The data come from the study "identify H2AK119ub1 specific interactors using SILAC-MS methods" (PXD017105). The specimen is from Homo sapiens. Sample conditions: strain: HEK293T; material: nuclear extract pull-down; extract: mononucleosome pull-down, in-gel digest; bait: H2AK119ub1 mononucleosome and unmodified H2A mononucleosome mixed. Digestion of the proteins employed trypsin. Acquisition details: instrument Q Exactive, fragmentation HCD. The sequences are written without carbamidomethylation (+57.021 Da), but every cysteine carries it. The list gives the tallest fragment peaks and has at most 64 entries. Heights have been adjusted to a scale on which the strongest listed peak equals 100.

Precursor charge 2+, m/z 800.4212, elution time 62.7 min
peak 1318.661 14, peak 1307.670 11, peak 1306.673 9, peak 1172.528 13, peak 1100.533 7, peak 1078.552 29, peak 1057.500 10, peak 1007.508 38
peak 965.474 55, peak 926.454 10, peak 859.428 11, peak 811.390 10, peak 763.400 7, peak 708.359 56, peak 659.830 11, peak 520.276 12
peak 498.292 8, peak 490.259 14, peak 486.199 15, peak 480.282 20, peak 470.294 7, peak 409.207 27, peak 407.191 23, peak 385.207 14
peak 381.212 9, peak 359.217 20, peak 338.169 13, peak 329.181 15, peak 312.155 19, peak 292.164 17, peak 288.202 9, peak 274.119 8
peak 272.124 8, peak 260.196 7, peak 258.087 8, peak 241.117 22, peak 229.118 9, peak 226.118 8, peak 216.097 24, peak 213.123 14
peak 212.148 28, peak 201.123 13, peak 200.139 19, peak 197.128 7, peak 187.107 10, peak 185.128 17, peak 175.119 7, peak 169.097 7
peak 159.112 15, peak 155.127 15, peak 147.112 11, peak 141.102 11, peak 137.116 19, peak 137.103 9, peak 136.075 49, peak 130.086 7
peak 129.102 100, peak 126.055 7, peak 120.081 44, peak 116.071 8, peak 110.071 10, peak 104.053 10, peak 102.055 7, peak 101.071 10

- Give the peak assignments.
  * 155.127 = y1
* 212.148 = y2
* 359.217 = y3
* 490.259 = y4
* 811.390 = y7
* 1318.661 = y12
* 659.830 = y12++
* 708.359 = y13++
* 185.128 = b2
* 137.116 = y1-H2O
* 102.055 = imm(E)
* 104.053 = imm(M)
* 120.081 = imm(F)
* 136.075 = imm(Y)

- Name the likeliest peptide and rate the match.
  IAPPEAPITGYMFGK(+8.01)
Probability: 99%
Other possibilities: -

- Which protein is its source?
  Poly [ADP-ribose] polymerase 2 (PARP2, Q9UGN5), residues 445 to 459.

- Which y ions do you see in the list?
  y1, y2, y3, y4, y7, y12 and y13.

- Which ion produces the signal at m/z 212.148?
  The peak at m/z 212.148 comes from y2, that is, the last 2 residues (GK), charge 1+.

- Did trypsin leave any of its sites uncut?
  No site was missed.